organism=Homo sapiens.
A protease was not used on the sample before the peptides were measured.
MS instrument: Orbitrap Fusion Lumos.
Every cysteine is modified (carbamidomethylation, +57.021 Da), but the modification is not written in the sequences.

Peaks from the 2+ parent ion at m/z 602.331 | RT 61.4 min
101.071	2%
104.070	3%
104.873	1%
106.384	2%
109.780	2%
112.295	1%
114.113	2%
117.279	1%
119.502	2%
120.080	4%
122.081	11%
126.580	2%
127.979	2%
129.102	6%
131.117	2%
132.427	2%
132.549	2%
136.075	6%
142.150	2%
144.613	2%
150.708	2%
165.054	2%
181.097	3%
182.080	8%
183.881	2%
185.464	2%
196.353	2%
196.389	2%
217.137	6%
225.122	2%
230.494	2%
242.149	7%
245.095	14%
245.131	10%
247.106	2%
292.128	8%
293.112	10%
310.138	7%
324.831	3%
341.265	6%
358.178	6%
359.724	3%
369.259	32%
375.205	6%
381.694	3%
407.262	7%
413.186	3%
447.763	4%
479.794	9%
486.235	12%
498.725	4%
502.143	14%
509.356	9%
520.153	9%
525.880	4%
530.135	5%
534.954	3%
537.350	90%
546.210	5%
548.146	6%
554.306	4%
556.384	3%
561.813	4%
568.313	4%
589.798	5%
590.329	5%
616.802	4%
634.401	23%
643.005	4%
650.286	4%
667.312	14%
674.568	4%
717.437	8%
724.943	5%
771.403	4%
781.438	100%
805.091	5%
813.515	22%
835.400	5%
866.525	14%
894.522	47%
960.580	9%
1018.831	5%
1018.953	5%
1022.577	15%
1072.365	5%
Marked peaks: [(781.438, "b7"), (537.350, "b5"), (894.522, "b8"), (369.259, "b3"), (634.401, "b6"), (1022.577, "b9"), (866.525, "a8"), (245.095, "int. PM(+15.99)"), (667.312, "y5"), (486.235, "int. PM(+15.99)LQ"), (293.112, "y2-NH3"), (509.356, "a5"), (717.437, "b7-CH4SO"), (292.128, "y2-H2O"), (182.080, "y1"), (242.149, "int. LQ"), (310.138, "y2"), (341.265, "a3"), (136.075, "imm(Y)"), (358.178, "int. PM(+15.99)L"), (835.400, "y7"), (650.286, "y5-NH3"), (771.403, "y7-CH4SO"), (447.763, "b8++"), (413.186, "int. PAPM(+15.99)"), (101.071, "imm(Q)")]
Hits:
1) RVLPAPM(+15.99)LQY | confident, 99%
Chemical formula: C55H90N14O14S | Cleavages seen: 6 of 9 | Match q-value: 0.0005 | Order not fixed by the main ion series: R1-L3, P4-A5